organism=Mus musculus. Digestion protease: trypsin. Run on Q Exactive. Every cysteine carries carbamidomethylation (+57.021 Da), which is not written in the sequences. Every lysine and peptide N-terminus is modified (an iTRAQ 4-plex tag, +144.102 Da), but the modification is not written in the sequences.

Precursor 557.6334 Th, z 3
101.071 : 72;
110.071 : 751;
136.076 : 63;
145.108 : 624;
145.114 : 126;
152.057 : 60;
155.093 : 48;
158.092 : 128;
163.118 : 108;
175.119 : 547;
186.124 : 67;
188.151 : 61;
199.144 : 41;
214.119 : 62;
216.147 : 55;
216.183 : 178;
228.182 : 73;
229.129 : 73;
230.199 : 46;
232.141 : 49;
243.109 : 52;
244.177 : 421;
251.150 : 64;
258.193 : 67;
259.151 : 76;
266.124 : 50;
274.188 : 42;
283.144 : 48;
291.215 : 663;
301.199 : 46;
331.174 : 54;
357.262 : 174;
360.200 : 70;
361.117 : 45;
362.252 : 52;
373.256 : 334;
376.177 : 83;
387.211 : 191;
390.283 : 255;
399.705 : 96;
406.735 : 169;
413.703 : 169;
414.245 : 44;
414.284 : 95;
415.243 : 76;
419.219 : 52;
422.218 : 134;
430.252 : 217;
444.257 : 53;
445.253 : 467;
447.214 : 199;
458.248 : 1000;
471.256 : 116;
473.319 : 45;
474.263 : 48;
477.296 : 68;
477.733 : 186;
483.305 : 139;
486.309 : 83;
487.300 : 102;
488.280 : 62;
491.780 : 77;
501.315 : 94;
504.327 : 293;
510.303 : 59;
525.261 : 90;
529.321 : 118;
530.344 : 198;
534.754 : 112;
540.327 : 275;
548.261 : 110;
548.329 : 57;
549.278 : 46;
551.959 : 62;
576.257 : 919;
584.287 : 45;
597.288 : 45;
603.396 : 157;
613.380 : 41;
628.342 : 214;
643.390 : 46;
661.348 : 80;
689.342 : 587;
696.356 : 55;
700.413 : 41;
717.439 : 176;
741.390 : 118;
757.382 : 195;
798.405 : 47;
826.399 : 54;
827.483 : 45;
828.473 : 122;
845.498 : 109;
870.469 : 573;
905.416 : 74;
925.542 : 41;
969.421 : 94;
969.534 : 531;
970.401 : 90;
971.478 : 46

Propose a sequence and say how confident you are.
ACAELHQNVNVK, very high, 99%

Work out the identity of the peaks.
101.071 is imm. Q, 110.071 is imm. H, 145.108 is tag ion, 188.151 is a1, 216.147 is b1, 274.188 is y1-NH3, 291.215 is y1, 361.117 is internal-CAE, 373.256 is y2-NH3, 376.177 is b2, 390.283 is y2, 413.703 is b6^2+, 419.219 is a3, 447.214 is b3, 477.733 is b7^2+, 487.300 is y3-NH3, 491.780 is y7^2+, 504.327 is y3, 534.754 is b8^2+, 548.261 is a4, 548.329 is y8^2+, 551.959 is p-NH3^3+, 576.257 is b4, 584.287 is b9^2+, 603.396 is y4, 661.348 is a5, 689.342 is b5, 700.413 is y5-NH3, 717.439 is y5, 798.405 is a6, 826.399 is b6, 828.473 is y6-NH3, 845.498 is y6